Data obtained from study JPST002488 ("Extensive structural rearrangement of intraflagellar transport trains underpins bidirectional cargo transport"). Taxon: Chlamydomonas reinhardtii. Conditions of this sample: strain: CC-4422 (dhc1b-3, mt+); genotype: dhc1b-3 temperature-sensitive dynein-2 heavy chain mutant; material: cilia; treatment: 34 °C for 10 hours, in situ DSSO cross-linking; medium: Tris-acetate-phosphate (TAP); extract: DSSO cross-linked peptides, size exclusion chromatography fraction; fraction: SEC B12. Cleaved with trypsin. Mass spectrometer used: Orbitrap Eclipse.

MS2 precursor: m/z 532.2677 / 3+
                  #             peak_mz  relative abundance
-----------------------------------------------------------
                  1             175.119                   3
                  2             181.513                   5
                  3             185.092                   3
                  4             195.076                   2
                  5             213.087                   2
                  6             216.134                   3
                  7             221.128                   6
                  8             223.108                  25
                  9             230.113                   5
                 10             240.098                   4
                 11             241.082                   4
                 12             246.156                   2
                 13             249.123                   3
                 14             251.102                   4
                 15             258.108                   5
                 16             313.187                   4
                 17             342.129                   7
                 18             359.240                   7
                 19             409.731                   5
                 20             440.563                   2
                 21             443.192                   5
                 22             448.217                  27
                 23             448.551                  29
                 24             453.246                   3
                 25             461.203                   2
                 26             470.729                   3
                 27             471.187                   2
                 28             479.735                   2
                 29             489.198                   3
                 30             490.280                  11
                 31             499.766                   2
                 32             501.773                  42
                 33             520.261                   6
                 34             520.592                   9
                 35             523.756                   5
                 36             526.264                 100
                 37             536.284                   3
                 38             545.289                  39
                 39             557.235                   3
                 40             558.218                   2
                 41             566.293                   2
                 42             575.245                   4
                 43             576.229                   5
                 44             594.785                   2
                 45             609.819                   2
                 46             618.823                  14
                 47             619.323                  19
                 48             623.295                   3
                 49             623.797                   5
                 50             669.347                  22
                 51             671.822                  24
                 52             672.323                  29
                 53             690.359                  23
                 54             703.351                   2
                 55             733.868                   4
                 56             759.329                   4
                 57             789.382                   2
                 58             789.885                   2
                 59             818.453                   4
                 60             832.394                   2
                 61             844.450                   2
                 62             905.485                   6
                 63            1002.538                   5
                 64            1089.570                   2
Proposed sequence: QETFSPSKAEMLAR
Est. probability: 0.99
Modifications: none
Precursor mass error: -0.5 ppm
Matched intensity: 64%
Bond coverage: 13 of 13
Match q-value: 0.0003
Protein: TOG domain-containing protein (CHLRE_06g278219v5, A0A2K3DP87)
Location: 645-658
Taxon: Chlamydomonas reinhardtii
Order taken from the database: none
Ions assigned: 175.12 (y1) | 185.09 (int(SP)) | 216.13 (int(SK)) | 221.13 (int(TF-CO)) | 230.11 (a2) | 240.10 (b2-H2O) | 241.08 (b2-NH3) | 246.16 (y2) | 249.12 (int(TF)) | 258.11 (b2) | 313.19 (int(PSK)) | 342.13 (b3-NH3) | 359.24 (y3) | 409.73 (y7^2) | 453.25 (y8^2) | 479.74 (b9-H2O^2) | 489.20 (b4-NH3) | 490.28 (y4) | 501.77 (y9^2) | 526.26 (precursor-H2O^3) | 536.28 (y10-H2O^2) | 545.29 (y10^2) | 575.25 (b5-H2O) | 576.23 (b5-NH3) | 609.82 (y11-H2O^2) | 618.82 (y11^2) | 619.32 (y5) | 669.35 (y12^2) | 690.36 (y6) | 733.87 (y13^2) | 759.33 (b7-H2O) | 818.45 (y7) | 905.49 (y8) | 1002.54 (y9) | 1089.57 (y10)